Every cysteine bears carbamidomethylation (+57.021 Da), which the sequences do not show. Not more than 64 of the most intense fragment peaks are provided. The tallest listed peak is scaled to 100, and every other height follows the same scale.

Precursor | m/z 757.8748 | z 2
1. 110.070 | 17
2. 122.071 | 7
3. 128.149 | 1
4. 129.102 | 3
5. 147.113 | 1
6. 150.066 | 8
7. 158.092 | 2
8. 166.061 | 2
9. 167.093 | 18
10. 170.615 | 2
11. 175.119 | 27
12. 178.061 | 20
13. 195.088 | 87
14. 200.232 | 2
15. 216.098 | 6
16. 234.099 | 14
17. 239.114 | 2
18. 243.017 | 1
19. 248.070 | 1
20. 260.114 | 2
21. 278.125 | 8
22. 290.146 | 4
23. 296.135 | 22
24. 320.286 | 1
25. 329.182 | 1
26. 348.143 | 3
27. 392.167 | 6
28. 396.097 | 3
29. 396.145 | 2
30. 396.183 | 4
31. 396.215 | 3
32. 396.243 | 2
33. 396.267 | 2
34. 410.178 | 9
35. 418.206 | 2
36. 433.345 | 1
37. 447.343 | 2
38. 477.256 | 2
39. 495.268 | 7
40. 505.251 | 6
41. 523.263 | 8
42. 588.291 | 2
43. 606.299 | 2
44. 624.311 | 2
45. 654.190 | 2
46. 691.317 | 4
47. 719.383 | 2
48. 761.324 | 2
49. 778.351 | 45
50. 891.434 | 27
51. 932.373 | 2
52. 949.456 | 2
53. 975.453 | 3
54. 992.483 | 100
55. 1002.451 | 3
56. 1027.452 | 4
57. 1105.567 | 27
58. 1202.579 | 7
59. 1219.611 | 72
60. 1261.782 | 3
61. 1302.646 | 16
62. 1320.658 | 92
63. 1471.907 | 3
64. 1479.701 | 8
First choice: GHTNITISCLQDR [99%]
Precursor mass error: +2.9 ppm; Share of listed intensity explained: 84%; Bond coverage: 10 of 12; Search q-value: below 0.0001; Protein match: PID domain-containing protein (G4LX29); Protein's organism: Schistosoma mansoni; Order not shown by the fragments: G1-H2, C9-L10
What each peak is:
992.48 → y8
1320.66 → y11
195.09 → b2
1219.61 → y10
778.35 → y6
175.12 → y1
891.43 → y7
1105.57 → y9
296.14 → b3
167.09 → a2
110.07 → imm H
1302.65 → y11-H2O
410.18 → b4
278.13 → b3-H2O
523.26 → b5
1202.58 → y10-NH3
495.27 → a5
392.17 → b4-H2O
216.10 → internal-TN
505.25 → b5-H2O
691.32 → y5
290.15 → y2
975.45 → y8-NH3
418.21 → y3
606.30 → b6-H2O
719.38 → b7-H2O
761.32 → y6-NH3
158.09 → y1-NH3
624.31 → b6
239.11 → internal-HT
248.07 → internal-SC
329.18 → internal-TNI

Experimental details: The analysed material came from Schistosoma mansoni. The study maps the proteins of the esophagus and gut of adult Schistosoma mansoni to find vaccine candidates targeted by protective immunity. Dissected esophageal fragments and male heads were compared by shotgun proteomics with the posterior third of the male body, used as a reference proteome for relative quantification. The sample: material: esophageal fragment; time: adult, 45 days after mouse infection. Digestion enzyme: trypsin.